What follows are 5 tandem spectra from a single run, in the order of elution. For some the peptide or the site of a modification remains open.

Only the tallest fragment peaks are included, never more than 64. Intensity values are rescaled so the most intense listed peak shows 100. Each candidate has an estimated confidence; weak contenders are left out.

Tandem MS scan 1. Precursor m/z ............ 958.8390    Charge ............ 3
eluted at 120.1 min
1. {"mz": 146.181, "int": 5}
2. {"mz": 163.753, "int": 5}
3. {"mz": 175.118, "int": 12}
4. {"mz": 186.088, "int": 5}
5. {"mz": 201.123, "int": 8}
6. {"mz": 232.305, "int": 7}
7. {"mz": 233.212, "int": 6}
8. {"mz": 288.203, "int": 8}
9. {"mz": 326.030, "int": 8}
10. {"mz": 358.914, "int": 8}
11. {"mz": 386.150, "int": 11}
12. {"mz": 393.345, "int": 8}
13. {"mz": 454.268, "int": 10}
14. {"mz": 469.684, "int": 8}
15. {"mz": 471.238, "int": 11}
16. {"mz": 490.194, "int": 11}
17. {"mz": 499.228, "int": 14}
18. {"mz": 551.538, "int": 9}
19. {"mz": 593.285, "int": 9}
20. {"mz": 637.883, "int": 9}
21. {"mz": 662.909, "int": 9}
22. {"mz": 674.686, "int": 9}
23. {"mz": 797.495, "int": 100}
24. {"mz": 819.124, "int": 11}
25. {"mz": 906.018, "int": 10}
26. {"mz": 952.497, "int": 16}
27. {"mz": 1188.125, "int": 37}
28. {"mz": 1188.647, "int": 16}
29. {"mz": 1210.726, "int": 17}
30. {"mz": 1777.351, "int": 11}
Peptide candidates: {"M[Oxidation]THISTGGGASLEYLQGDKLPGLEILR at M+2": "uncertain"}
Identified fragments:
1. {"mz": 146.181, "int": 5} [?]
2. {"mz": 163.753, "int": 5} [?]
3. {"mz": 175.118, "int": 12} [y1]
4. {"mz": 186.088, "int": 5} [int QG]
5. {"mz": 201.123, "int": 8} [int IS]
6. {"mz": 232.305, "int": 7} [?]
7. {"mz": 233.212, "int": 6} [?]
8. {"mz": 288.203, "int": 8} [y2]
9. {"mz": 326.030, "int": 8} [?]
10. {"mz": 358.914, "int": 8} [?]
11. {"mz": 386.150, "int": 11} [b3]
12. {"mz": 393.345, "int": 8} [?]
13. {"mz": 454.268, "int": 10} [int DKLP]
14. {"mz": 469.684, "int": 8} [?]
15. {"mz": 471.238, "int": 11} [a4]
16. {"mz": 490.194, "int": 11} [?]
17. {"mz": 499.228, "int": 14} [b4]
18. {"mz": 551.538, "int": 9} [?]
19. {"mz": 593.285, "int": 9} [?]
20. {"mz": 637.883, "int": 9} [?]
21. {"mz": 662.909, "int": 9} [?]
22. {"mz": 674.686, "int": 9} [?]
23. {"mz": 797.495, "int": 100} [y7]
24. {"mz": 819.124, "int": 11} [?]
25. {"mz": 906.018, "int": 10} [?]
26. {"mz": 952.497, "int": 16} [parent-NH3^3]
27. {"mz": 1188.125, "int": 37} [?]
28. {"mz": 1188.647, "int": 16} [?]
29. {"mz": 1210.726, "int": 17} [y11]
30. {"mz": 1777.351, "int": 11} [?]

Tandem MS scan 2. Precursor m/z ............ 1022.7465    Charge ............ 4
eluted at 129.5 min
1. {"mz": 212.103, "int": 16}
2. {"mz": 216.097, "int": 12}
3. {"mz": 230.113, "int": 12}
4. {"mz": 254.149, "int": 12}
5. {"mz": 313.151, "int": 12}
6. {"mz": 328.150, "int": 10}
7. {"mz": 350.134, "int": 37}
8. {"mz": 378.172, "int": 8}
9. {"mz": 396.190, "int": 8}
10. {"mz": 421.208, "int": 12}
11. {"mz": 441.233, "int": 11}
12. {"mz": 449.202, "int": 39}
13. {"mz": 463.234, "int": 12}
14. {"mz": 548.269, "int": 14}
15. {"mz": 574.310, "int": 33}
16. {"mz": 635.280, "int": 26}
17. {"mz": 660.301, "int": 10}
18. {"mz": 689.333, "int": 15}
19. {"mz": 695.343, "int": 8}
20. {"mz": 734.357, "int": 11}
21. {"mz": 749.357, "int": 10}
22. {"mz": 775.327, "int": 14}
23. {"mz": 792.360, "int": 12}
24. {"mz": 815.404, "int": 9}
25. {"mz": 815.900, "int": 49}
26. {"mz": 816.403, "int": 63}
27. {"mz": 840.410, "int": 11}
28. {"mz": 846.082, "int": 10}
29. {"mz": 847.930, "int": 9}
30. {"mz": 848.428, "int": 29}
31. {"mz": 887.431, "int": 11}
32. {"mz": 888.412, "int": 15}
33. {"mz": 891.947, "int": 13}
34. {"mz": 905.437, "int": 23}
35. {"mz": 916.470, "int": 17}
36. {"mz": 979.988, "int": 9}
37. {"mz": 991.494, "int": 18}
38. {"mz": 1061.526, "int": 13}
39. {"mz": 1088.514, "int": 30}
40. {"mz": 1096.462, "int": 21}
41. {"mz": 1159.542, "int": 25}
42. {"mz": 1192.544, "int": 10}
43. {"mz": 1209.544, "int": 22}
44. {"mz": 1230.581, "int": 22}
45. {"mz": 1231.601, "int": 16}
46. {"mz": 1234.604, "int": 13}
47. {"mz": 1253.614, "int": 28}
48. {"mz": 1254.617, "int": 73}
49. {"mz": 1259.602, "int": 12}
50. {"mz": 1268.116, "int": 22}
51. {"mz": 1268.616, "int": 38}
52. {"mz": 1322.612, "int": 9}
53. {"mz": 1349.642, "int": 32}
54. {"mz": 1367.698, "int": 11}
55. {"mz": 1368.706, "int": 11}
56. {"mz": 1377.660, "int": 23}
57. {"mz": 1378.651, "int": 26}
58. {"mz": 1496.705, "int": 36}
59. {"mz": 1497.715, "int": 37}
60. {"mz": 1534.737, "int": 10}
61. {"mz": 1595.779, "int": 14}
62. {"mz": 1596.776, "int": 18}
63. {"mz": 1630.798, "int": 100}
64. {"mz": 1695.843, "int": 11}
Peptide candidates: {"GVLDM[Oxidation]NETGYLITQPNTTYTNIPGVFAAGDVQDHVYR at M+2": "probable"}
Share of listed intensity explained: 45% | Cleavages seen: 16 of 36 | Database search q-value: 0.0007 | From protein: Thioredoxin reductase (B9G79_16505, A0A1Z3NC99) | Order not shown by the fragments: G1-D4, M5-E7, T8-Y10, T13-Q14, P15-T18, T20-I22, P23-V25, G29-D30, V31-Q32, H34-R37
Identified fragments:
1. {"mz": 212.103, "int": 16} [?]
2. {"mz": 216.097, "int": 12} [?]
3. {"mz": 230.113, "int": 12} [?]
4. {"mz": 254.149, "int": 12} [int PGV]
5. {"mz": 313.151, "int": 12} [int PNT]
6. {"mz": 328.150, "int": 10} [?]
7. {"mz": 350.134, "int": 37} [?]
8. {"mz": 378.172, "int": 8} [?]
9. {"mz": 396.190, "int": 8} [?]
10. {"mz": 421.208, "int": 12} [?]
11. {"mz": 441.233, "int": 11} [?]
12. {"mz": 449.202, "int": 39} [?]
13. {"mz": 463.234, "int": 12} [?]
14. {"mz": 548.269, "int": 14} [?]
15. {"mz": 574.310, "int": 33} [y4]
16. {"mz": 635.280, "int": 26} [?]
17. {"mz": 660.301, "int": 10} [?]
18. {"mz": 689.333, "int": 15} [y5]
19. {"mz": 695.343, "int": 8} [?]
20. {"mz": 734.357, "int": 11} [?]
21. {"mz": 749.357, "int": 10} [?]
22. {"mz": 775.327, "int": 14} [b7]
23. {"mz": 792.360, "int": 12} [?]
24. {"mz": 815.404, "int": 9} [?]
25. {"mz": 815.900, "int": 49} [y15^2]
26. {"mz": 816.403, "int": 63} [y15^2 M+1]
27. {"mz": 840.410, "int": 11} [?]
28. {"mz": 846.082, "int": 10} [?]
29. {"mz": 847.930, "int": 9} [?]
30. {"mz": 848.428, "int": 29} [?]
31. {"mz": 887.431, "int": 11} [?]
32. {"mz": 888.412, "int": 15} [?]
33. {"mz": 891.947, "int": 13} [?]
34. {"mz": 905.437, "int": 23} [?]
35. {"mz": 916.470, "int": 17} [y7]
36. {"mz": 979.988, "int": 9} [y18^2]
37. {"mz": 991.494, "int": 18} [?]
38. {"mz": 1061.526, "int": 13} [y19^2]
39. {"mz": 1088.514, "int": 30} [y9]
40. {"mz": 1096.462, "int": 21} [b10]
41. {"mz": 1159.542, "int": 25} [y10]
42. {"mz": 1192.544, "int": 10} [?]
43. {"mz": 1209.544, "int": 22} [b11]
44. {"mz": 1230.581, "int": 22} [y11]
45. {"mz": 1231.601, "int": 16} [?]
46. {"mz": 1234.604, "int": 13} [y33^3]
47. {"mz": 1253.614, "int": 28} [?]
48. {"mz": 1254.617, "int": 73} [?]
49. {"mz": 1259.602, "int": 12} [y23-NH3^2]
50. {"mz": 1268.116, "int": 22} [y23^2]
51. {"mz": 1268.616, "int": 38} [y23^2 M+1]
52. {"mz": 1322.612, "int": 9} [b12]
53. {"mz": 1349.642, "int": 32} [?]
54. {"mz": 1367.698, "int": 11} [?]
55. {"mz": 1368.706, "int": 11} [?]
56. {"mz": 1377.660, "int": 23} [y12]
57. {"mz": 1378.651, "int": 26} [?]
58. {"mz": 1496.705, "int": 36} [?]
59. {"mz": 1497.715, "int": 37} [?]
60. {"mz": 1534.737, "int": 10} [?]
61. {"mz": 1595.779, "int": 14} [?]
62. {"mz": 1596.776, "int": 18} [y29-H2O^2]
63. {"mz": 1630.798, "int": 100} [y15]
64. {"mz": 1695.843, "int": 11} [?]

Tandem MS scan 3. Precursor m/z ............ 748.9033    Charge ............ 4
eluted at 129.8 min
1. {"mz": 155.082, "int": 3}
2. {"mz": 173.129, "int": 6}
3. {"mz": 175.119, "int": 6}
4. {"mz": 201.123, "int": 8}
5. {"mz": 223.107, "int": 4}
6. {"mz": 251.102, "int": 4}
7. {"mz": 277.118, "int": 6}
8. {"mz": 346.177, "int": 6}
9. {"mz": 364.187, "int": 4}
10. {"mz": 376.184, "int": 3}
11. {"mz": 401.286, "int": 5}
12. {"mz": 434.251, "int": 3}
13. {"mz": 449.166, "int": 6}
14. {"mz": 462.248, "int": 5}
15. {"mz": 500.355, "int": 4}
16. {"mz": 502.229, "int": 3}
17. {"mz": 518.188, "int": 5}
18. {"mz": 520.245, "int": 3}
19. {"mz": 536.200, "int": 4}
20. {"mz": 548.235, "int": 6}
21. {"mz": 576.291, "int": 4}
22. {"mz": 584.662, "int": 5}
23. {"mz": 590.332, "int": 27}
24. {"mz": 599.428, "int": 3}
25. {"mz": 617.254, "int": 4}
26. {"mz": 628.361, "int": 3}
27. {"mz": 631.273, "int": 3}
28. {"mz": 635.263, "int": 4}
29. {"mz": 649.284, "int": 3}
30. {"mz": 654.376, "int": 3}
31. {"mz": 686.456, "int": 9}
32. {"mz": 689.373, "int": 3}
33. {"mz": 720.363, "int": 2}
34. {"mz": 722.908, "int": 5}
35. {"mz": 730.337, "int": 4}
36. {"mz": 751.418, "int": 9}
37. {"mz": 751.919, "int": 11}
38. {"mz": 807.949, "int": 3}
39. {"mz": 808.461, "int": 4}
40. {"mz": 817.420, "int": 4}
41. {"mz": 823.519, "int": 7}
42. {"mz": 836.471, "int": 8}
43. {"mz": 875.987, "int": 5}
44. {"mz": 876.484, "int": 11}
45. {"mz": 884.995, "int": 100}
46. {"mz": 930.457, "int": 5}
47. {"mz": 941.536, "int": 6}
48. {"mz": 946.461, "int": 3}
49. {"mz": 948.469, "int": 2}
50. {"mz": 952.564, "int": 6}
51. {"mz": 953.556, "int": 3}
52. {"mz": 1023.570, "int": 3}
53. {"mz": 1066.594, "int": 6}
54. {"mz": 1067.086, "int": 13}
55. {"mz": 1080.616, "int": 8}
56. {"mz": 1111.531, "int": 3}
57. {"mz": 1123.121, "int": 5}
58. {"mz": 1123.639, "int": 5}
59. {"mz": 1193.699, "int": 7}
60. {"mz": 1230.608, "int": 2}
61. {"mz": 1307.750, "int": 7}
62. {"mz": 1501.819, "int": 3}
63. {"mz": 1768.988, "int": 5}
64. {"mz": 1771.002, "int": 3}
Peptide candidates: {"LSN[Deamidated]GFEVISYIPGIGHNLQEHSVVLIR": "probable"}
Share of listed intensity explained: 85% | Cleavages seen: 22 of 26 | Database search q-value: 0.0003 | From protein: Small ribosomal subunit protein uS12 (rpsL, Q6MJ11) | Order not shown by the fragments: L1-S2, N3-F5
Identified fragments:
1. {"mz": 155.082, "int": 3} [int PG]
2. {"mz": 173.129, "int": 6} [a2]
3. {"mz": 175.119, "int": 6} [y1]
4. {"mz": 201.123, "int": 8} [b2]
5. {"mz": 223.107, "int": 4} [int SY-CO]
6. {"mz": 251.102, "int": 4} [int SY]
7. {"mz": 277.118, "int": 6} [int FE]
8. {"mz": 346.177, "int": 6} [int ISY-H2O]
9. {"mz": 364.187, "int": 4} [int ISY]
10. {"mz": 376.184, "int": 3} [int FEV]
11. {"mz": 401.286, "int": 5} [y3]
12. {"mz": 434.251, "int": 3} [?]
13. {"mz": 449.166, "int": 6} [int N[Deamidated]GFE]
14. {"mz": 462.248, "int": 5} [int PGIGH]
15. {"mz": 500.355, "int": 4} [y4]
16. {"mz": 502.229, "int": 3} [b5-H2O]
17. {"mz": 518.188, "int": 5} [?]
18. {"mz": 520.245, "int": 3} [b5]
19. {"mz": 536.200, "int": 4} [?]
20. {"mz": 548.235, "int": 6} [?]
21. {"mz": 576.291, "int": 4} [int PGIGHN]
22. {"mz": 584.662, "int": 5} [?]
23. {"mz": 590.332, "int": 27} [y16^3]
24. {"mz": 599.428, "int": 3} [y5]
25. {"mz": 617.254, "int": 4} [?]
26. {"mz": 628.361, "int": 3} [?]
27. {"mz": 631.273, "int": 3} [b6-H2O]
28. {"mz": 635.263, "int": 4} [?]
29. {"mz": 649.284, "int": 3} [b6]
30. {"mz": 654.376, "int": 3} [y11^2]
31. {"mz": 686.456, "int": 9} [y6]
32. {"mz": 689.373, "int": 3} [?]
33. {"mz": 720.363, "int": 2} [?]
34. {"mz": 722.908, "int": 5} [y12^2]
35. {"mz": 730.337, "int": 4} [b7-H2O]
36. {"mz": 751.418, "int": 9} [y13^2]
37. {"mz": 751.919, "int": 11} [y13^2 M+1]
38. {"mz": 807.949, "int": 3} [y14^2]
39. {"mz": 808.461, "int": 4} [?]
40. {"mz": 817.420, "int": 4} [?]
41. {"mz": 823.519, "int": 7} [y7]
42. {"mz": 836.471, "int": 8} [y15^2]
43. {"mz": 875.987, "int": 5} [y16-H2O^2]
44. {"mz": 876.484, "int": 11} [y16-NH3^2]
45. {"mz": 884.995, "int": 100} [y16^2]
46. {"mz": 930.457, "int": 5} [b9-H2O]
47. {"mz": 941.536, "int": 6} [y17^2]
48. {"mz": 946.461, "int": 3} [?]
49. {"mz": 948.469, "int": 2} [b9]
50. {"mz": 952.564, "int": 6} [y8]
51. {"mz": 953.556, "int": 3} [?]
52. {"mz": 1023.570, "int": 3} [?]
53. {"mz": 1066.594, "int": 6} [y19^2]
54. {"mz": 1067.086, "int": 13} [y19^2 M+1]
55. {"mz": 1080.616, "int": 8} [y9]
56. {"mz": 1111.531, "int": 3} [b10]
57. {"mz": 1123.121, "int": 5} [y20^2]
58. {"mz": 1123.639, "int": 5} [?]
59. {"mz": 1193.699, "int": 7} [y10]
60. {"mz": 1230.608, "int": 2} [?]
61. {"mz": 1307.750, "int": 7} [y11]
62. {"mz": 1501.819, "int": 3} [y13]
63. {"mz": 1768.988, "int": 5} [y16]
64. {"mz": 1771.002, "int": 3} [?]

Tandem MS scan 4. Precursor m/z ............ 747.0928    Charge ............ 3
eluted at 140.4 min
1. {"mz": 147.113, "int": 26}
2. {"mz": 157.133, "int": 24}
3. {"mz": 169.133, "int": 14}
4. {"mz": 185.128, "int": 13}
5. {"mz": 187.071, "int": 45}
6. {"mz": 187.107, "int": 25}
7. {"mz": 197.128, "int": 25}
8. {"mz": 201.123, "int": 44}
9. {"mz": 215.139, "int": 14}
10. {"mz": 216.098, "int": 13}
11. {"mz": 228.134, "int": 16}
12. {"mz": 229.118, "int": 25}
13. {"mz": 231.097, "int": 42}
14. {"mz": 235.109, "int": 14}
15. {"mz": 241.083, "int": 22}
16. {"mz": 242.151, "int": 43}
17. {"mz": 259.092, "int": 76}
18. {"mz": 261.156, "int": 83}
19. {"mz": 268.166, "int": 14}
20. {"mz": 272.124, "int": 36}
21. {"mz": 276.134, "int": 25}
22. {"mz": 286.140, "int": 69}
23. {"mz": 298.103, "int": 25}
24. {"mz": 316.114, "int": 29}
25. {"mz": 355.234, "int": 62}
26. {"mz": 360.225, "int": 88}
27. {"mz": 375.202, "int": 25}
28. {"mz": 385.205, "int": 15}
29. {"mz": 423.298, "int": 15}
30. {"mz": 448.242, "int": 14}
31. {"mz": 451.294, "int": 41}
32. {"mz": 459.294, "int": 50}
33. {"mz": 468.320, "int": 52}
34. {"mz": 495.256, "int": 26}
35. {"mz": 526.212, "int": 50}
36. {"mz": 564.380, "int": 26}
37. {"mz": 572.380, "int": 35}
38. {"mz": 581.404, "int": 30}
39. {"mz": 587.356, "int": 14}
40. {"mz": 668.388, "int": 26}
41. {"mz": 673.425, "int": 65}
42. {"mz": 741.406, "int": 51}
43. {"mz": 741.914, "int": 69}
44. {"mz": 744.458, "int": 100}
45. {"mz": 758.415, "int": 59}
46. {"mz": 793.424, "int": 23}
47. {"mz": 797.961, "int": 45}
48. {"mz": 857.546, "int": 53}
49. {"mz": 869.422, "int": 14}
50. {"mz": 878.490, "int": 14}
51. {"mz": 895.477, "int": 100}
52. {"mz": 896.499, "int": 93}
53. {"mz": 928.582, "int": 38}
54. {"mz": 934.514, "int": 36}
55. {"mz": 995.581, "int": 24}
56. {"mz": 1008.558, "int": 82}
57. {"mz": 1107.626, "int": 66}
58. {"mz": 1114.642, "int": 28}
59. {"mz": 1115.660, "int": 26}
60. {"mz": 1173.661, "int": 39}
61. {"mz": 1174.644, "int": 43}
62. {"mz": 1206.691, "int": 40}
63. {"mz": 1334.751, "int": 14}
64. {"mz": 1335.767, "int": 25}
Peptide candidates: {"QLLIIAEDVEGEALATLVVNK at M+1": "secure"}
Share of listed intensity explained: 44% | Cleavages seen: 16 of 20 | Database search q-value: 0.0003 | From protein: Chaperonin GroEL (groEL, Q6MRI1) | Order not shown by the fragments: Q1-L2, A6-D8, G11-E12
Identified fragments:
1. {"mz": 147.113, "int": 26} [y1]
2. {"mz": 157.133, "int": 24} [?]
3. {"mz": 169.133, "int": 14} [?]
4. {"mz": 185.128, "int": 13} [?]
5. {"mz": 187.071, "int": 45} [?]
6. {"mz": 187.107, "int": 25} [?]
7. {"mz": 197.128, "int": 25} [?]
8. {"mz": 201.123, "int": 44} [?]
9. {"mz": 215.139, "int": 14} [?]
10. {"mz": 216.098, "int": 13} [?]
11. {"mz": 228.134, "int": 16} [?]
12. {"mz": 229.118, "int": 25} [?]
13. {"mz": 231.097, "int": 42} [?]
14. {"mz": 235.109, "int": 14} [?]
15. {"mz": 241.083, "int": 22} [?]
16. {"mz": 242.151, "int": 43} [b2]
17. {"mz": 259.092, "int": 76} [?]
18. {"mz": 261.156, "int": 83} [y2]
19. {"mz": 268.166, "int": 14} [?]
20. {"mz": 272.124, "int": 36} [?]
21. {"mz": 276.134, "int": 25} [?]
22. {"mz": 286.140, "int": 69} [int VEG]
23. {"mz": 298.103, "int": 25} [int AED-H2O]
24. {"mz": 316.114, "int": 29} [int AED]
25. {"mz": 355.234, "int": 62} [b3]
26. {"mz": 360.225, "int": 88} [y3]
27. {"mz": 375.202, "int": 25} [?]
28. {"mz": 385.205, "int": 15} [int EALA]
29. {"mz": 423.298, "int": 15} [?]
30. {"mz": 448.242, "int": 14} [?]
31. {"mz": 451.294, "int": 41} [b4-NH3]
32. {"mz": 459.294, "int": 50} [y4]
33. {"mz": 468.320, "int": 52} [b4]
34. {"mz": 495.256, "int": 26} [?]
35. {"mz": 526.212, "int": 50} [?]
36. {"mz": 564.380, "int": 26} [b5-NH3]
37. {"mz": 572.380, "int": 35} [y5]
38. {"mz": 581.404, "int": 30} [b5]
39. {"mz": 587.356, "int": 14} [?]
40. {"mz": 668.388, "int": 26} [?]
41. {"mz": 673.425, "int": 65} [y6]
42. {"mz": 741.406, "int": 51} [?]
43. {"mz": 741.914, "int": 69} [?]
44. {"mz": 744.458, "int": 100} [y7]
45. {"mz": 758.415, "int": 59} [?]
46. {"mz": 793.424, "int": 23} [?]
47. {"mz": 797.961, "int": 45} [?]
48. {"mz": 857.546, "int": 53} [y8]
49. {"mz": 869.422, "int": 14} [?]
50. {"mz": 878.490, "int": 14} [b8-H2O]
51. {"mz": 895.477, "int": 100} [?]
52. {"mz": 896.499, "int": 93} [b8]
53. {"mz": 928.582, "int": 38} [y9]
54. {"mz": 934.514, "int": 36} [?]
55. {"mz": 995.581, "int": 24} [b9]
56. {"mz": 1008.558, "int": 82} [?]
57. {"mz": 1107.626, "int": 66} [?]
58. {"mz": 1114.642, "int": 28} [y11]
59. {"mz": 1115.660, "int": 26} [?]
60. {"mz": 1173.661, "int": 39} [?]
61. {"mz": 1174.644, "int": 43} [?]
62. {"mz": 1206.691, "int": 40} [?]
63. {"mz": 1334.751, "int": 14} [?]
64. {"mz": 1335.767, "int": 25} [?]

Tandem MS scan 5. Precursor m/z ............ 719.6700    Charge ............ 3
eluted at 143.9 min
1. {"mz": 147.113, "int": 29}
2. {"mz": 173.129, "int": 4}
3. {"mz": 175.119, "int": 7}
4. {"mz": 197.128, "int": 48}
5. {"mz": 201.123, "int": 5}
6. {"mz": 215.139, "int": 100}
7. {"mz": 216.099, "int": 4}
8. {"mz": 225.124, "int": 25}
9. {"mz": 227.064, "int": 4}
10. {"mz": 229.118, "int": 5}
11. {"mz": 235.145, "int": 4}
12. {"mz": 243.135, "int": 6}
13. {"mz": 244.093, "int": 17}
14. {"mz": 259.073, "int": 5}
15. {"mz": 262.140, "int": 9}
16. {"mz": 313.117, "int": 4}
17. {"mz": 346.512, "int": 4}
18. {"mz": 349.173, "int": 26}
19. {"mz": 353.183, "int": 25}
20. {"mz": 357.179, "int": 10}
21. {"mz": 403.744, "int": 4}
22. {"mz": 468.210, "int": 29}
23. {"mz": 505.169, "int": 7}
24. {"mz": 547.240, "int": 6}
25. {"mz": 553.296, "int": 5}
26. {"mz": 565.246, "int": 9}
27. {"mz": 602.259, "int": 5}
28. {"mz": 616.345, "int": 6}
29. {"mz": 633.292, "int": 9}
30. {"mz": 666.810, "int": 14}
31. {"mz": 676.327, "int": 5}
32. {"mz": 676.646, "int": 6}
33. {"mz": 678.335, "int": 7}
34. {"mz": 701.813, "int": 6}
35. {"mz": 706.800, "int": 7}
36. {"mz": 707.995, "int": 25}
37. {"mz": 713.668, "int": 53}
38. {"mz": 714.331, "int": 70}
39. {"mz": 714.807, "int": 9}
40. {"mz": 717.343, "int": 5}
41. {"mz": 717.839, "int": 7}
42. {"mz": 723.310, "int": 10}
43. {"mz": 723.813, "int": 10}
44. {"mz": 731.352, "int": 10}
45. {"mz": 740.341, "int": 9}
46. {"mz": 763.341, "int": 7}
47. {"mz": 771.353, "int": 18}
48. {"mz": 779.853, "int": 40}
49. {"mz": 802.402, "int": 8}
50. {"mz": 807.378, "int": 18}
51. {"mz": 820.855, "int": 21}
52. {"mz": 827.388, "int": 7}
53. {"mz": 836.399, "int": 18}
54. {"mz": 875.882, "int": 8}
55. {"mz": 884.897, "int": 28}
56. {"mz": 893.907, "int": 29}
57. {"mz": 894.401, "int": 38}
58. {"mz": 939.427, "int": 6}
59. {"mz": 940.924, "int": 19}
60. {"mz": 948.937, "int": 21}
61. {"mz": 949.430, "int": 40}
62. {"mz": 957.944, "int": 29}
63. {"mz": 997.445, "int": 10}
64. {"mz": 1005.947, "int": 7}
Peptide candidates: {"ELQDIIAILGMDELSESDK plus a calcium ion in place of two protons (+37.947 Da), site not determined": "probable"}
From protein: ATP synthase subunit beta (atpD, Q6MGM7)
Identified fragments:
1. {"mz": 147.113, "int": 29} [y1]
2. {"mz": 173.129, "int": 4} [int LS-CO]
3. {"mz": 175.119, "int": 7} [?]
4. {"mz": 197.128, "int": 48} [?]
5. {"mz": 201.123, "int": 5} [int LS]
6. {"mz": 215.139, "int": 100} [a2]
7. {"mz": 216.099, "int": 4} [int QD-CO]
8. {"mz": 225.124, "int": 25} [b2-H2O]
9. {"mz": 227.064, "int": 4} [?]
10. {"mz": 229.118, "int": 5} [int DI]
11. {"mz": 235.145, "int": 4} [?]
12. {"mz": 243.135, "int": 6} [b2]
13. {"mz": 244.093, "int": 17} [int QD]
14. {"mz": 259.073, "int": 5} [?]
15. {"mz": 262.140, "int": 9} [y2]
16. {"mz": 313.117, "int": 4} [?]
17. {"mz": 346.512, "int": 4} [?]
18. {"mz": 349.173, "int": 26} [y3]
19. {"mz": 353.183, "int": 25} [b3-H2O]
20. {"mz": 357.179, "int": 10} [int LQD]
21. {"mz": 403.744, "int": 4} [?]
22. {"mz": 468.210, "int": 29} [b4-H2O]
23. {"mz": 505.169, "int": 7} [?]
24. {"mz": 547.240, "int": 6} [y5-H2O]
25. {"mz": 553.296, "int": 5} [?]
26. {"mz": 565.246, "int": 9} [y5]
27. {"mz": 602.259, "int": 5} [?]
28. {"mz": 616.345, "int": 6} [?]
29. {"mz": 633.292, "int": 9} [?]
30. {"mz": 666.810, "int": 14} [?]
31. {"mz": 676.327, "int": 5} [?]
32. {"mz": 676.646, "int": 6} [?]
33. {"mz": 678.335, "int": 7} [y6]
34. {"mz": 701.813, "int": 6} [?]
35. {"mz": 706.800, "int": 7} [?]
36. {"mz": 707.995, "int": 25} [?]
37. {"mz": 713.668, "int": 53} [parent-H2O^3]
38. {"mz": 714.331, "int": 70} [?]
39. {"mz": 714.807, "int": 9} [y13-NH3^2]
40. {"mz": 717.343, "int": 5} [?]
41. {"mz": 717.839, "int": 7} [?]
42. {"mz": 723.310, "int": 10} [y13^2]
43. {"mz": 723.813, "int": 10} [y13^2 M+1]
44. {"mz": 731.352, "int": 10} [?]
45. {"mz": 740.341, "int": 9} [?]
46. {"mz": 763.341, "int": 7} [?]
47. {"mz": 771.353, "int": 18} [y14-NH3^2]
48. {"mz": 779.853, "int": 40} [y14^2]
49. {"mz": 802.402, "int": 8} [?]
50. {"mz": 807.378, "int": 18} [y7]
51. {"mz": 820.855, "int": 21} [?]
52. {"mz": 827.388, "int": 7} [y15-H2O^2]
53. {"mz": 836.399, "int": 18} [y15^2]
54. {"mz": 875.882, "int": 8} [?]
55. {"mz": 884.897, "int": 28} [y16-H2O^2]
56. {"mz": 893.907, "int": 29} [y16^2]
57. {"mz": 894.401, "int": 38} [y16^2 M+1]
58. {"mz": 939.427, "int": 6} [?]
59. {"mz": 940.924, "int": 19} [?]
60. {"mz": 948.937, "int": 21} [y17-H2O^2]
61. {"mz": 949.430, "int": 40} [y17-NH3^2]
62. {"mz": 957.944, "int": 29} [y17^2]
63. {"mz": 997.445, "int": 10} [?]
64. {"mz": 1005.947, "int": 7} [?]

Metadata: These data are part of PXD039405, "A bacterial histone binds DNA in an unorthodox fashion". Sample conditions: organism: Bdellovibrio bacteriovorus; material: cells; extract: whole cell extract; method: Q Exactive, HCD, 120 min gradient. Cleaved with trypsin. Fragmentation used: HCD.